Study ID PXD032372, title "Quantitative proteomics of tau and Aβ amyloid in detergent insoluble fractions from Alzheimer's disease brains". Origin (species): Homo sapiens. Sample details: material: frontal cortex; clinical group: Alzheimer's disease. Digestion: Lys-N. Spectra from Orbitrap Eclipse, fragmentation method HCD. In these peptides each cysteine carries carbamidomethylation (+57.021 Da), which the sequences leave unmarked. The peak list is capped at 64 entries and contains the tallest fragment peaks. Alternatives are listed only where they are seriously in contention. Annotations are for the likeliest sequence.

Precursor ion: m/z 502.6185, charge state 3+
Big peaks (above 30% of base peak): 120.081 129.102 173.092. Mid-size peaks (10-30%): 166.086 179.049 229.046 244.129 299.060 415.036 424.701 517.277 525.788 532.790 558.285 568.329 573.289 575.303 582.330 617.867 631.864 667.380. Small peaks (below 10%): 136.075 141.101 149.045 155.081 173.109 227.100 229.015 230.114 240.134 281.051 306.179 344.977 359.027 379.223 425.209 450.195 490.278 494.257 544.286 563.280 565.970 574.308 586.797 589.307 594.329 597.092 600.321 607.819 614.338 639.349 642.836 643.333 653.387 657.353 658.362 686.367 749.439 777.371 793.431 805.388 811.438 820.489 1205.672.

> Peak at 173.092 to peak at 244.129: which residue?
gap=71.037; residue=alanine (A); residue mass=71.037

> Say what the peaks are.
ion	m/z
y2 +PG	173.092
y3 +A	244.129
y7	749.439
b5	573.289
b6 +I	686.367
b9^2 +AHR	525.788
b10^2 +I	582.330
b11^2 +V	631.864
b12^2 +A	667.380
y2-18	155.081
b2-18	240.134
b9-17^2	517.277

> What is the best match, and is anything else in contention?
KELSDIAHRIVAPG, probability 0.99

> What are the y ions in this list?
y2, y3 and y7.

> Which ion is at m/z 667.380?
The signal at m/z 667.380 corresponds to b12^2, namely the first 12 residues (KELSDIAHRIVA), charge 2+.

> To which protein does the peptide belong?
Fructose-bisphosphate aldolase A (ALDOA, P04075), residues 14 to 27.

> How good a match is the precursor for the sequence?
The expected m/z is 502.6193, making the error -1.7 ppm.